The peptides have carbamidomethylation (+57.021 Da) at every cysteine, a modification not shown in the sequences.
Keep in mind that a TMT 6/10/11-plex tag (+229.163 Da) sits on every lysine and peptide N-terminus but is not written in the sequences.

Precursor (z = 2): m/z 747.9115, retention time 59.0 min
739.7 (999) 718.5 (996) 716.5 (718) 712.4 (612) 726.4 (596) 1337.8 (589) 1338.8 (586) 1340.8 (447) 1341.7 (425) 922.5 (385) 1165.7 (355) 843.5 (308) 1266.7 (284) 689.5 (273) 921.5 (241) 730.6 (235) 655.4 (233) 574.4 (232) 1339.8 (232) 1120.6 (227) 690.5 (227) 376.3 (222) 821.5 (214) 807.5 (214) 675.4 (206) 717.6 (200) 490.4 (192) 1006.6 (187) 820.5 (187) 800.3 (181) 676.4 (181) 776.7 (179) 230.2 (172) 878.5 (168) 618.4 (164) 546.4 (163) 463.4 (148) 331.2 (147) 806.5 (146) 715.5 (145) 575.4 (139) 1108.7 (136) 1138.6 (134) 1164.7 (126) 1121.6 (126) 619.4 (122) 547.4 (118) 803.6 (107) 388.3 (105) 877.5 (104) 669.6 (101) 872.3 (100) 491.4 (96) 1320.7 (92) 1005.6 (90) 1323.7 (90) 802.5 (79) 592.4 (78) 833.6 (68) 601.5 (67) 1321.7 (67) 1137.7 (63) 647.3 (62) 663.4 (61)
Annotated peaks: {"331.2": "b1", "376.3": "y1", "388.3": "b2", "490.4": "y2", "546.4": "a3", "574.4": "b3", "601.5": "y3-NH3", "618.4": "y3", "647.3": "a4", "675.4": "b4", "689.5": "y4", "802.5": "y5-H2O", "806.5": "b5", "820.5": "y5", "877.5": "b6", "921.5": "y6", "1005.6": "b7", "1164.7": "y8"}
Hits:
1. TGWTMAQNK: 99%
Modifications: only the fixed ones
Mass error: +1.2 ppm
Explained intensity: 19%
Bond coverage: 8 of 8
Measured neutral mass: 1493.808 Da

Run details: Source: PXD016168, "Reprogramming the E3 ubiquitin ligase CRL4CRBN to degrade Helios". Origin (species): Homo sapiens. Sample details: run type: fraction series; strain: Jurkat; material: cells; health: T-cell acute lymphoblastic leukemia cell line; time: 4 hours; tmt channels: vehicle (DMSO) x3, ALV1 1 µM, ALV2 1 µM; fraction: 10. The protein sample was treated with trypsin for digestion. Measured on Orbitrap Fusion Lumos (CID). MS2 resolution: low (0.5 m/z tolerance).